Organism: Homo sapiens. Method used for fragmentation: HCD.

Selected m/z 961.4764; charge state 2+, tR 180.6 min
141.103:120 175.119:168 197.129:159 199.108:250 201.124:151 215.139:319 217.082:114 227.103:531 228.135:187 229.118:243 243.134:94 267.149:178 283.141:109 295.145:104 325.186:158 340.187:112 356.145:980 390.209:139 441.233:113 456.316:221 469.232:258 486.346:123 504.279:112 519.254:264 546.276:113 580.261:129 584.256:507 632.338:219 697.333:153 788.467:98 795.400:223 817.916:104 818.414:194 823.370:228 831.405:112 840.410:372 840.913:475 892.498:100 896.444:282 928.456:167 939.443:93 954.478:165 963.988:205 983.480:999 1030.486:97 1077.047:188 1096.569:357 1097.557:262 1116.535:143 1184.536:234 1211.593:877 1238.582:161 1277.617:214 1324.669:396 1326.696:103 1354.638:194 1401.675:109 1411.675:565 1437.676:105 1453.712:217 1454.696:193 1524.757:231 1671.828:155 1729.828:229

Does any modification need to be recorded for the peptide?
Modifications to report: none.

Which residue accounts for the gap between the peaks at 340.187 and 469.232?
Spacing 129.045 -> glutamate (E), residue mass 129.043.

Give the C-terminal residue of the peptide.
It is arginine (R).

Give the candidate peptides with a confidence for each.
ELPEEIDISTYIEQSR (99%)

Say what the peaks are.
175.119 -> y1+; 215.139 -> a2+; 243.134 -> b2+; 340.187 -> b3+; 356.145 -> internal-PEE; 390.209 -> y3+; 441.233 -> a4+; 469.232 -> b4+; 519.254 -> y4+; 580.261 -> b5-H2O+; 584.256 -> internal-PEEID; 632.338 -> y5+; 795.400 -> y6+; 831.405 -> y14-H2O++; 840.410 -> y14++; 840.913 -> y14++ iso1; 896.444 -> y7+; 983.480 -> y8+; 1096.569 -> y9+; 1211.593 -> y10+; 1324.669 -> y11+; 1453.712 -> y12+; 1729.828 -> b15-H2O+

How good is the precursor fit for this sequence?
The expected m/z is 961.4731, making the error +3.4 ppm.